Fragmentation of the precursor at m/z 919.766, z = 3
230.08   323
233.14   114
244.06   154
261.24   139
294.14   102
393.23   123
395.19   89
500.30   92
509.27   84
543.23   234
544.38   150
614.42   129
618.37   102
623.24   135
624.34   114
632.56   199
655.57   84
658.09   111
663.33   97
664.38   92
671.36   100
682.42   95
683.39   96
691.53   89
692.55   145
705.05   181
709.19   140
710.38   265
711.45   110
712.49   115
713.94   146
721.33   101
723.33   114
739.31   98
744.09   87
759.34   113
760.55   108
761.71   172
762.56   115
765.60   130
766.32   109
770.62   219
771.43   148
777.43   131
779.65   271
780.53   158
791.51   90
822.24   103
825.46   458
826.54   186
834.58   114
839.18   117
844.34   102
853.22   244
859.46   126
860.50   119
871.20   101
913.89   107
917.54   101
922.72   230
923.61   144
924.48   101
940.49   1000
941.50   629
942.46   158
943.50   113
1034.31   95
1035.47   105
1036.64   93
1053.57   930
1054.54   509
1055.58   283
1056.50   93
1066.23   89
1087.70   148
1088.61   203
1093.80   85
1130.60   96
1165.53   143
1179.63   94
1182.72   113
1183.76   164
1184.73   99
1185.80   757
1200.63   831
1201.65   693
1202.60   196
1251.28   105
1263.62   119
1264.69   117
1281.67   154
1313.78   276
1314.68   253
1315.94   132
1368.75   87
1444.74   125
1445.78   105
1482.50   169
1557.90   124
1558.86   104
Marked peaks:
294.14 → y2 +FK
395.19 → y3 +T
509.27 → y4 +N
623.24 → y5 +N
710.38 → y6 +S
825.46 → y7 +D
940.49 → y8 +D
1053.57 → y9 +L
1200.63 → y10 +F
1313.78 → y11 +L
230.08 → b2 +TK
393.23 → b3 +Y
777.43 → b7
1281.67 → b12
1444.74 → b13 +Y
1557.90 → b14 +L
779.65 → b14(2+)
853.22 → b15(2+) +F
1263.62 → b12-18
632.56 → b12-18(2+)
770.62 → b14-18(2+)
913.89 → precursor-18(3+)
711.45 → y6+i
826.54 → y7+i
941.50 → y8+i
1054.54 → y9+i
1201.65 → y10+i
1314.68 → y11+i
1445.78 → b13+i
1558.86 → b14+i
Match: TKYPSTVDNSSTYLFLDDSNNTFK
Conf.: secure
Modified residues: none
Molecular formula: C122H181N29O44
Monoisotopic mass: 2756.2817 Da
Backbone bonds with an ion: 14 of 23
Source protein: cellulase (Ccel_1809, B8I316)
Protein positions: 118-141
Neutral mass: 2756.276 Da
Order not shown by the fragments: T1-K2, P4-V7, D8-T12, F23-K24

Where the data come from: Sample details: organism: Ruminiclostridium cellulolyticum + Desulfovibrio vulgaris + Methanospirillum hungatei + Methanosaeta concilii; strain: H10 + Hildenborough + JF-1 + GP6; material: cells (quad-culture cell pellet); medium: modified VM medium with 10 g/L cellulose. Proteins were proteolysed with trypsin. Measured on LTQ Orbitrap Elite (HCD). Expect fragment mass errors of up to 0.5 m/z.